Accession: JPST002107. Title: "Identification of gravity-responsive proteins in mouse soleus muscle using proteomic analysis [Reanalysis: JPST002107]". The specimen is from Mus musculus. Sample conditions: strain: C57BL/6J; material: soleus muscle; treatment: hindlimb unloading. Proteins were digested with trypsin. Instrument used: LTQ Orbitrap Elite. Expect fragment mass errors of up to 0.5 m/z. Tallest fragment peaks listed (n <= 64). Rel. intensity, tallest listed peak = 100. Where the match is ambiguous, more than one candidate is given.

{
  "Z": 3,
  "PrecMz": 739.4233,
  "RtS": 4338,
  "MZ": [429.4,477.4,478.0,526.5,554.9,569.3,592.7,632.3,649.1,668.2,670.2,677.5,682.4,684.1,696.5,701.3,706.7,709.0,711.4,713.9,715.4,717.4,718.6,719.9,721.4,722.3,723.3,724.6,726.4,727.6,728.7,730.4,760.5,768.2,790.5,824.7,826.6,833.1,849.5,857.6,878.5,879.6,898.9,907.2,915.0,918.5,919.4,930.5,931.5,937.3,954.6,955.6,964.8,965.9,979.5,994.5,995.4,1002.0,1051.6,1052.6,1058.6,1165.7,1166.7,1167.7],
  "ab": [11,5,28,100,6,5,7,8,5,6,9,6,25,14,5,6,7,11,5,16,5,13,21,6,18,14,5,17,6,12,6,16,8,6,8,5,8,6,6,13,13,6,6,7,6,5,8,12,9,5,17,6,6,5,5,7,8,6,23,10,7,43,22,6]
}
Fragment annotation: y5 632.3 | y6 760.5 | y7 857.6 | y7^2 429.4 | y8 954.6 | y8^2 478.0 | y9 1051.6 | y9^2 526.5 | y12^2 670.2 | y14^2 768.2 | y15^2 824.7 | b4 569.3 | b5 682.4 | b7 878.5 | b8 979.5 | b10 1165.7 | b7 13C 879.6 | y8 13C 955.6 | y9 13C 1052.6 | b10 13C 1166.7
Hits:
* [+57.0215]-LRLEIPVTGEPPPKAIWSR	0.40
* LRLE[+57.0215]IPVTGEPPPKAIWSR	0.30
Observed mass: 2215.248 Da